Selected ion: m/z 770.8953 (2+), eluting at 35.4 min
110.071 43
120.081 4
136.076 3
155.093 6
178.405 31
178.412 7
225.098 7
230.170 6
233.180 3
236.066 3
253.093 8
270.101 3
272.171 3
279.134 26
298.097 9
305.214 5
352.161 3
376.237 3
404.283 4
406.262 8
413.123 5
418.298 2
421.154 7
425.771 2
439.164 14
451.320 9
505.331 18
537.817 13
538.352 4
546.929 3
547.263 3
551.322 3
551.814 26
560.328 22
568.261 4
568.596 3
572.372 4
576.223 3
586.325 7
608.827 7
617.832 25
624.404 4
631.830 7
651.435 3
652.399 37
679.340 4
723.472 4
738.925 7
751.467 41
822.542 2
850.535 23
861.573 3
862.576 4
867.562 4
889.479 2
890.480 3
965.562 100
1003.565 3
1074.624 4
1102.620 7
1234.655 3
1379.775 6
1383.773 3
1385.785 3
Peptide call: (tmtpro)-TVFVVDHC(cam)PY - 99%
Mods: a TMTpro tag on the N-terminus and carbamidomethylation on C8
Theoretical neutral mass: 1539.7716 Da
Precursor error: +2.9 ppm
Share of listed intensity explained: 66%
Backbone bonds with an ion: 8 of 9
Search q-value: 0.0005
Source protein: Integrator complex subunit 13 (INTS13, Q9NVM9)
Organism: Homo sapiens
Peaks accounted for:
110.071 43 imm. H
120.081 4 imm. F
136.076 3 imm. Y
155.093 6 ?
178.405 31 ?
178.412 7 ?
225.098 7 int DH-CO
230.170 6 ?
233.180 3 ?
236.066 3 ?
253.093 8 int DH
270.101 3 int HC(cam)-CO
272.171 3 ?
279.134 26 y2
298.097 9 int HC(cam)
305.214 5 intact tag
352.161 3 int VDH
376.237 3 ?
404.283 4 ?
406.262 8 b1
413.123 5 int DHC(cam)
418.298 2 ?
421.154 7 y3-H2O
425.771 2 ?
439.164 14 y3
451.320 9 ?
505.331 18 b2
537.817 13 ?
538.352 4 ?
546.929 3 ?
547.263 3 ?
551.322 3 ?
551.814 26 b7^2
560.328 22 ?
568.261 4 y9^2
568.596 3 ?
572.372 4 ?
576.223 3 y4
586.325 7 ?
608.827 7 ?
617.832 25 ?
624.404 4 a3
631.830 7 b8^2
651.435 3 ?
652.399 37 b3
679.340 4 ?
723.472 4 a4
738.925 7 ?
751.467 41 b4
822.542 2 a5
850.535 23 b5
861.573 3 ?
862.576 4 ?
867.562 4 ?
889.479 2 ?
890.480 3 ?
965.562 100 b6
1003.565 3 ?
1074.624 4 a7
1102.620 7 b7
1234.655 3 ?
1379.775 6 ?
1383.773 3 ?
1385.785 3 ?

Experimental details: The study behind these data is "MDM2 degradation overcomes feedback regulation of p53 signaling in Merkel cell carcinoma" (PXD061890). Sample species: Homo sapiens. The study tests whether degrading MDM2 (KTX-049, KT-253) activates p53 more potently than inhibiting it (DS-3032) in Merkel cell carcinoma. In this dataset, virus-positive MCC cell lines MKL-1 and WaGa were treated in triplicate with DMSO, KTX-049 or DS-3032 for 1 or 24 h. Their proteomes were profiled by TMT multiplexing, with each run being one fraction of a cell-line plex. The peptides come from proteins digested with trypsin. Acquisition: HCD on Orbitrap Fusion Lumos.